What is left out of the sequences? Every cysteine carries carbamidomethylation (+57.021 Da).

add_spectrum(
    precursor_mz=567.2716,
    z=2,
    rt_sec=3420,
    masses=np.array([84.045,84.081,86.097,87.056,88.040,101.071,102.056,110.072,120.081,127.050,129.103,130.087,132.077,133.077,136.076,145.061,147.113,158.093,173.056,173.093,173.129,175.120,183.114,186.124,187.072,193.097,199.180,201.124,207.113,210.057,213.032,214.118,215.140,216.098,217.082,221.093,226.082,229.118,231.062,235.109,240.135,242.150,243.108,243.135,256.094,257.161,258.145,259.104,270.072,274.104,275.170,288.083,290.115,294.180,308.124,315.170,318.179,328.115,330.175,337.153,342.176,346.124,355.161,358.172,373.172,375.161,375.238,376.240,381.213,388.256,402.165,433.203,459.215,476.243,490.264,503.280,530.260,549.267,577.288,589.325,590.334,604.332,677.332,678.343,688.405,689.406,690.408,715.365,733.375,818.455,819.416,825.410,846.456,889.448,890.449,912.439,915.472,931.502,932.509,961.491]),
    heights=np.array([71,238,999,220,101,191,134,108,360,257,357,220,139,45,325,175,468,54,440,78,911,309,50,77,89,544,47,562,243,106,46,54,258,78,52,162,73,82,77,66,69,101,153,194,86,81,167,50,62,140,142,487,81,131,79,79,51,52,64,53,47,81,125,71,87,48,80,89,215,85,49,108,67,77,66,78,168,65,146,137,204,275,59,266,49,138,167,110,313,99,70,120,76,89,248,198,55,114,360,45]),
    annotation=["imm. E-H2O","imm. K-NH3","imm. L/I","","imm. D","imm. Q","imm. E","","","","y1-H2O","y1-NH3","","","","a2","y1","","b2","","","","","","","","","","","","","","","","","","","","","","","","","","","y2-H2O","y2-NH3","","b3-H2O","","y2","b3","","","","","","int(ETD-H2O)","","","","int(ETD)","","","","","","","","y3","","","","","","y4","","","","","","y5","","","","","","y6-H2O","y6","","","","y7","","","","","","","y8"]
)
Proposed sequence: GDDLETDLQK, probability 0.99
Modifications: none
Molecular formula: C46H76N12O21
Mass error: +3.4 ppm
Protein's organism: Caenorhabditis elegans
Observed mass: 1132.529 Da
Residues whose order the peaks leave open: G1-D2
Probably co-isolated: GYSFTTTAER (2+), giving 175.120 [y1] | 221.093 [b2] | 308.124 [b3] | 678.343 [y6] | 825.410 [y7] | 912.439 [y8]

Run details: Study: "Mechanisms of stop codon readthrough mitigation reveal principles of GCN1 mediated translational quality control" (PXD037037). The study's record names Caenorhabditis elegans and Homo sapiens. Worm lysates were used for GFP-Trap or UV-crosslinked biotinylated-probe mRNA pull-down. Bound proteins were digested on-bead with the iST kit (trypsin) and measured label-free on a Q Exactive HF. Proteolysis was carried out with trypsin. The instrument in this experiment was Q Exactive HF; ions were fragmented by HCD.